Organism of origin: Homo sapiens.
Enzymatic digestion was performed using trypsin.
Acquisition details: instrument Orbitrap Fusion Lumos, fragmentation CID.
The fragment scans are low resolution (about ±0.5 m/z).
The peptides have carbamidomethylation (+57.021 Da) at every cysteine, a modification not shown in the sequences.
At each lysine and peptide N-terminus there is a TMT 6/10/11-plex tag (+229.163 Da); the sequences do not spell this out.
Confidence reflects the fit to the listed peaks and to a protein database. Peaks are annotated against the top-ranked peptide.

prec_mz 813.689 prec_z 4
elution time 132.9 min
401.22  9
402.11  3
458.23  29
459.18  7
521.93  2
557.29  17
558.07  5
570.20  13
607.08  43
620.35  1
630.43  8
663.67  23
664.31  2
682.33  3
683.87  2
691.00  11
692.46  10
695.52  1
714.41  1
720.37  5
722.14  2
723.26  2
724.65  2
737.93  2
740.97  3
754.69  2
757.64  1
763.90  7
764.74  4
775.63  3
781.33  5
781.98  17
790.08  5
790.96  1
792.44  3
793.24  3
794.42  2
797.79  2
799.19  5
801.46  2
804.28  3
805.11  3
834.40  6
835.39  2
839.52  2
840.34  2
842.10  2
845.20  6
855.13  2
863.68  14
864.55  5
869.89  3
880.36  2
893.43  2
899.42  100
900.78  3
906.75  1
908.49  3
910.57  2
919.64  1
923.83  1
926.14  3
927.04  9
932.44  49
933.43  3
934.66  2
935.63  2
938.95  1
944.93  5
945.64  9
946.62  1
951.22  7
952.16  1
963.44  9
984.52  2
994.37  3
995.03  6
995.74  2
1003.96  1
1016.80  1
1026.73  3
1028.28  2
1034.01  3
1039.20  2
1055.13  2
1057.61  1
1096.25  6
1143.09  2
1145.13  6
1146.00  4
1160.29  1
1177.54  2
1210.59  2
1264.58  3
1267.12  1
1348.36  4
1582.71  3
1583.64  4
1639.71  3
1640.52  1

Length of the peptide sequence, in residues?
26 residues.

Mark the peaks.
y(3) at 401.22, y(4) at 458.23, y(5) at 557.29, y(6) at 720.37, y(7) at 834.40, y(8) at 963.44, y(10) at 1177.54, y(11) at 1264.58, y(12)(2+) at 682.33, y(13)(2+) at 763.90, b(8)(2+) at 607.08, b(10)(2+) at 691.00, b(12)(2+) at 790.08, b(13)(2+) at 863.68, b(18)(2+) at 1145.13, b(21)(2+) at 1348.36, y(3)+i at 402.11, y(4)+i at 459.18, y(7)+i at 835.39

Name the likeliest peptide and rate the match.
KDGLGLAVPAPTFYVSDVENYVGPER
Chance of being right: 99%

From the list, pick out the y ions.
y3, y4, y5, y6, y7, y8, y10, y11, y12 and y13.

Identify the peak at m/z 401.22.
Peak m/z 401.22 -> y(3): the last 3 residues (PER), charge 1+.

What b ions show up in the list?
b8, b10, b12, b13, b18 and b21.